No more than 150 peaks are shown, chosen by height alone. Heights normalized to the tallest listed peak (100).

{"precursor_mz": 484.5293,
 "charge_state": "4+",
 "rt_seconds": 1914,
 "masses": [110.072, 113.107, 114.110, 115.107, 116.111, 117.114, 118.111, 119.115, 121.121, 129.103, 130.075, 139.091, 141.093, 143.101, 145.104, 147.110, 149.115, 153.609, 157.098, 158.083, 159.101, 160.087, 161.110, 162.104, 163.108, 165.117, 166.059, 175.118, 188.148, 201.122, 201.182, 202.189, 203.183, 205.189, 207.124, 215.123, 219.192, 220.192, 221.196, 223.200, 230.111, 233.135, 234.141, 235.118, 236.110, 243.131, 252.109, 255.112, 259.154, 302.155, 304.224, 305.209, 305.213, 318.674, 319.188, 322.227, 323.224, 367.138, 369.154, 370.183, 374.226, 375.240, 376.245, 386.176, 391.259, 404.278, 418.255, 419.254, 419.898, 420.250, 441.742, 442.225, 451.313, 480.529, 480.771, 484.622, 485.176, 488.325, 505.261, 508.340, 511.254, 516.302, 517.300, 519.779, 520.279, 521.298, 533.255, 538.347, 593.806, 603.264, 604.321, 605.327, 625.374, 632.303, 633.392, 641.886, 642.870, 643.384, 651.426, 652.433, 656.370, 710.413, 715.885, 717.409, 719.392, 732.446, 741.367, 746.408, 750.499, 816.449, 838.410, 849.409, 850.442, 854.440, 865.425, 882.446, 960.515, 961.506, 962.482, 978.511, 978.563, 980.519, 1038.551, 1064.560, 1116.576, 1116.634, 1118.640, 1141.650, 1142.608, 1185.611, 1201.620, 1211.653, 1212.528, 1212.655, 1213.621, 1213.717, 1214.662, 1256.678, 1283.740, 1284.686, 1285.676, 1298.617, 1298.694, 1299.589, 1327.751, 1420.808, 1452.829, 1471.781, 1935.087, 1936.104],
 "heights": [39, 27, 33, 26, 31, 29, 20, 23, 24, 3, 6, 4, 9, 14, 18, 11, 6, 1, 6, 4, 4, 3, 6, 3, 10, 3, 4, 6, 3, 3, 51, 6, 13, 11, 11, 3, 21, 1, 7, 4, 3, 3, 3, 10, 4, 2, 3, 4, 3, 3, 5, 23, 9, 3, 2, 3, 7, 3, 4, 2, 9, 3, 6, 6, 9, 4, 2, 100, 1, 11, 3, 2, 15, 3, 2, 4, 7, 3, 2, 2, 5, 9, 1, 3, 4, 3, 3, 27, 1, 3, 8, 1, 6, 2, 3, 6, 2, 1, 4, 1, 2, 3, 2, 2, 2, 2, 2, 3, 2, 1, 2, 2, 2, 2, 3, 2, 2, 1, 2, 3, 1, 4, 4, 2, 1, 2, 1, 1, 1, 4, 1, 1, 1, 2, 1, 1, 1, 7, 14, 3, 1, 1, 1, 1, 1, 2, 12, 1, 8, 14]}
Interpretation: (itraq8)-NPHNDRFVLSK(itraq8)
Est. probability: 0.99
Modified residues: an iTRAQ 8-plex tag on the N-terminus and an iTRAQ 8-plex tag on K11
Theoretical neutral mass: 1934.0948 Da
Precursor mass error: -3.4 ppm
Intensity explained: 47%
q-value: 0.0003
Protein's organism: Homo sapiens
Neutral mass: 1934.088 Da
Order not shown by the fragments: N4-D5
Peak assignments: 451.313: y1+, 538.347: y2+, 651.426: y3+, 750.499: y4+, 641.886: y8++, 710.413: y9++, 419.254: b1+, 516.302: b2+, 882.446: b5+, 1038.551: b6+, 519.779: b6++, 1185.611: b7+, 1284.686: b8+, 318.674: b3-NH3++, 865.425: b5-NH3+, 511.254: b6-NH3++, 391.259: a1+, 625.374: a3+, 854.440: a5+, 1256.678: a8+, 367.138: HND internal, 386.176: NDR internal, 110.072: immonium H, 305.213: whole tag, 113.107: reporter ion, 114.110: reporter ion, 115.107: reporter ion, 116.111: reporter ion, 117.114: reporter ion, 118.111: reporter ion, 119.115: reporter ion, 121.121: reporter ion, 517.300: b2+ isotope, 652.433: y3+ isotope

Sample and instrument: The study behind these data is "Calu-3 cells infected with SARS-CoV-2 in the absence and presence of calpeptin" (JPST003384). The sample derives from Homo sapiens. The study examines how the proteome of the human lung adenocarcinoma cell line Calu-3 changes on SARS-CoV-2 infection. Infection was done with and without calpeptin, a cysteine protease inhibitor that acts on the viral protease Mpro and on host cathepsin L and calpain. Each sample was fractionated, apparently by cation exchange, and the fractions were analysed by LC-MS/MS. Conditions of this sample: strain: Calu-3; material: cells. Peptides were generated by digestion with trypsin. The instrument in this experiment was TripleTOF 5600.